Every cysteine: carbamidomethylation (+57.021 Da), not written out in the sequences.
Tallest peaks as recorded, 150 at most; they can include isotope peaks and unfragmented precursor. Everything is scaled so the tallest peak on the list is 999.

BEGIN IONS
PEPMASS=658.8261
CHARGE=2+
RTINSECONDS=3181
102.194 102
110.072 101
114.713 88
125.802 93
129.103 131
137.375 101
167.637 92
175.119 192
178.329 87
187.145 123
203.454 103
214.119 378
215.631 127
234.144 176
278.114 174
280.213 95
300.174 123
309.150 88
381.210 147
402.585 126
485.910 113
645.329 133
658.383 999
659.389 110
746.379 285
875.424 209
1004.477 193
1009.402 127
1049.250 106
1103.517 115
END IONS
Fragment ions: 175.119 y1+, 645.329 y7+, 746.379 y8+, 875.424 y9+, 1004.477 y10+, 214.119 b2+
Proposed peptides:
1. VNVEETGGEAVGR, probability 0.99
Molecular formula: C53H89N17O22; Precursor mass error: +0.6 ppm; Intensity explained: 28%; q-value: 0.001; Measured neutral mass: 1315.638 Da

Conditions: The sample is from Sus scrofa domesticus. The protein sample was treated with trypsin for digestion. Precursors were fragmented using HCD; instrument: Q Exactive HF.